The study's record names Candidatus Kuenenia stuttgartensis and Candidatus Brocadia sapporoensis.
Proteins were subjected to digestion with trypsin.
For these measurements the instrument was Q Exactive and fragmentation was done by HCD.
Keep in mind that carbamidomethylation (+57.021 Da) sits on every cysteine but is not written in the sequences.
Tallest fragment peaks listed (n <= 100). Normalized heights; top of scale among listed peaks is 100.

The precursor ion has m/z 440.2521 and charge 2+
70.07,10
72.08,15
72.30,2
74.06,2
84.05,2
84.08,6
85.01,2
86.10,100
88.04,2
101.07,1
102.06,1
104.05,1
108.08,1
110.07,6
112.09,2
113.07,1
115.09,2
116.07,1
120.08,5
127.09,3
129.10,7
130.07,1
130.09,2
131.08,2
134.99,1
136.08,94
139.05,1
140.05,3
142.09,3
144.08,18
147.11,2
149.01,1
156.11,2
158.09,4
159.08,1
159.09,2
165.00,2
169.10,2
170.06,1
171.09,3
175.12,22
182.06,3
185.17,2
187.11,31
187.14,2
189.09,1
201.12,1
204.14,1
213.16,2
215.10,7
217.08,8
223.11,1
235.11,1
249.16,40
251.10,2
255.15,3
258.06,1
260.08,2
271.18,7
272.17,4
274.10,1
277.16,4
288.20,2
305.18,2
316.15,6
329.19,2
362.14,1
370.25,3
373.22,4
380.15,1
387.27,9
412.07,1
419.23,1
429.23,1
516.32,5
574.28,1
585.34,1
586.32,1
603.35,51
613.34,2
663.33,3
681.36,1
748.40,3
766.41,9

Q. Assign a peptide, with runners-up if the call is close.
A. LYSEVLR
Probability: 99%
Alternative assignments: none

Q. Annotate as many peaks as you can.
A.
72.08: imm(V)
84.05: imm(E-H2O)
86.10: imm(L/I)
102.06: imm(E)
112.09: imm(R-NH3)
136.08: imm(Y)
158.09: y1-NH3
175.12: y1
185.17: internal VL-CO
189.09: internal SE-CO
213.16: internal VL
217.08: internal SE
223.11: internal YS-CO
249.16: a2
251.10: internal YS
271.18: y2-NH3
277.16: b2
288.20: y2
316.15: internal SEV
362.14: internal YSE-H2O
370.25: y3-NH3
380.15: internal YSE
387.27: y3
429.23: internal SEVL
516.32: y4
585.34: y5-H2O
586.32: y5-NH3
603.35: y5
748.40: y6-H2O
766.41: y6